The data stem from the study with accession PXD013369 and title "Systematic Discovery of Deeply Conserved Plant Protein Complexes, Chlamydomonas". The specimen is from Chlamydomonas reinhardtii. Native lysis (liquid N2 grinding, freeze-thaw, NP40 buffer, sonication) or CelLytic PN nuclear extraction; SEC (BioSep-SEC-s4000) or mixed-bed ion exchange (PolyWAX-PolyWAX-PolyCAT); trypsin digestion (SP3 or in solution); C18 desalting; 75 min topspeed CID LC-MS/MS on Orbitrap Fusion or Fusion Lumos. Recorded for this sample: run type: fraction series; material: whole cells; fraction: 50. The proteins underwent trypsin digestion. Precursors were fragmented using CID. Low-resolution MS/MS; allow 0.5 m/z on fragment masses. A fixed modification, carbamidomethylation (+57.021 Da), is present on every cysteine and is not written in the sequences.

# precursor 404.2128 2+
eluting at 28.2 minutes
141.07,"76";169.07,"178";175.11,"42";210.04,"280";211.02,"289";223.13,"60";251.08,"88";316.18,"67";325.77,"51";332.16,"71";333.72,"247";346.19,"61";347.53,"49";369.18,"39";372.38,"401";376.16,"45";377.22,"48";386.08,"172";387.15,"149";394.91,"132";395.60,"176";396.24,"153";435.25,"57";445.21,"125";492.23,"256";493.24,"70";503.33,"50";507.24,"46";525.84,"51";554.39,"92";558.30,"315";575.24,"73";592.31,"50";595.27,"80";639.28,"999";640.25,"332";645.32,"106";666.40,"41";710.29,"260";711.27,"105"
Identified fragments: y5 at 639.28, y5 13C at 640.25, y6 at 710.29, y4 at 492.23, b2 at 169.07, y6 13C at 711.27, a2 at 141.07, y4 13C at 493.24, b3 at 316.18, y3 at 435.25, y1 at 175.11
Putative IDs: {"PAFGM(ox)LR": 0.99}
Mods: oxidation on M5
Error: +0.2 ppm
Cleavages seen: 5 of 6
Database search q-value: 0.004
Protein: Ubiquitin receptor RAD23 (CHLRE_08g366400v5, A0A2K3DGX6)
Protein positions: 274-280
Precursor neutral mass: 806.411 Da